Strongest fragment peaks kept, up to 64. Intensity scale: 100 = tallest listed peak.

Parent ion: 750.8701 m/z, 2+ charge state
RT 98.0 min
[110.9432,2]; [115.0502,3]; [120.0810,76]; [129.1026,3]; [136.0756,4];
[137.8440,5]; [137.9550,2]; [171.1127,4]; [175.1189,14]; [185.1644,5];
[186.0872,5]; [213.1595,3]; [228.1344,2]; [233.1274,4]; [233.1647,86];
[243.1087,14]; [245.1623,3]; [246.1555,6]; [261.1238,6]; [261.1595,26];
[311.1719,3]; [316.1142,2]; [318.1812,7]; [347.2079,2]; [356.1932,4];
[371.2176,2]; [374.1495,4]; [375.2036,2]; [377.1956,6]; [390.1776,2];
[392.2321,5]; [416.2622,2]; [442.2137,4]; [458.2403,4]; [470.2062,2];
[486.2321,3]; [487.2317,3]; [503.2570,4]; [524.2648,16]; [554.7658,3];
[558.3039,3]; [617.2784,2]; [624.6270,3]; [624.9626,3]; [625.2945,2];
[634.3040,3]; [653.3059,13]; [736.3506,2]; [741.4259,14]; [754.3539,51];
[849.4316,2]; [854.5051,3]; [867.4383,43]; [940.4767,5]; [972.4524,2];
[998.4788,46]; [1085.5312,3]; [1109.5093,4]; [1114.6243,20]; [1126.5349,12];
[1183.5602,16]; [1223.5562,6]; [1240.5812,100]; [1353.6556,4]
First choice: FLGGQMLTEFMAR - high, 99%
Modifications: none | Monoisotopic mass: 1499.7265 Da | Mass error: -0.6 ppm | Bonds covered: 12 of 12 | Protein: DUF3422 domain-containing protein (Pden_4042, A1B9B4) | Residues: 302-314 | Taxon: Paracoccus denitrificans
Assignments: 175.12 [y1], 246.16 [y2], 377.20 [y3], 524.26 [y4], 653.31 [y5], 754.35 [y6], 867.44 [y7], 998.48 [y8], 1126.53 [y9], 1183.56 [y10], 1240.58 [y11], 1353.66 [y12], 261.16 [b2], 318.18 [b3], 375.20 [b4], 503.26 [b5], 634.30 [b6], 736.35 [y6-H2O], 849.43 [y7-H2O], 1109.51 [y9-NH3], 554.77 [y9-H2O(2+)], 1223.56 [y11-NH3], 486.23 [b5-NH3], 617.28 [b6-NH3], 233.16 [a2], 347.21 [a4], 115.05 [internal-GG], 171.11 [internal-LG], 186.09 [internal-GQ], 228.13 [internal-LGG], 243.11 [internal-GGQ], 356.19 [internal-LGGQ], 374.15 [internal-GGQM], 120.08 [imm. F]
Probably mixed in: VILDGEAGQGVVPYLPLDQLR [z=3] - 213.16 [b2], 416.26 [y3], 741.43 [y6], 854.51 [y7], 940.48 [b10], 1114.62 [y9]

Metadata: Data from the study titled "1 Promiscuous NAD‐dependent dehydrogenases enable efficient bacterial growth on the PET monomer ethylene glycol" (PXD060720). Sample species: Paracoccus denitrificans SD1. Conditions of this sample: material: cells. Peptides were generated by digestion with trypsin. Run on Orbitrap Exploris 480, fragmented with HCD.